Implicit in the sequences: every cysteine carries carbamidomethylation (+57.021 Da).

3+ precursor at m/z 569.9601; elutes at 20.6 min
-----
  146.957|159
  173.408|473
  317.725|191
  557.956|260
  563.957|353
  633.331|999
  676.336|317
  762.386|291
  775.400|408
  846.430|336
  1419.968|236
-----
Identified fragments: 633.331 is y(6); 676.336 is b(6); 775.400 is b(7) +V; 846.430 is b(8) +A; 563.957 is prec-H2O^3
Hits: {"KGTPYEVATQGSVNTR": "90%"}
Mods: none
Molecular formula: C72H118N22O26
Monoisotopic mass: 1706.8588 Da
Precursor mass error: -0.2 ppm
Share of listed intensity explained: 60%
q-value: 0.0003
Source protein: 3-isopropylmalate dehydrogenase (leuB, A0A0D8FWL2)
Location: 141-156
Species: Ferrimicrobium acidiphilum
Residues whose order the peaks leave open: K1-E6, T9-Q10, G11-R16

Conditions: The sample under study is from Ferrimicrobium acidiphilum DSM 19497. Experimental condition: strain: DSM 19497; material: cells. Digestion protease: trypsin. Acquired on Orbitrap Fusion with HCD.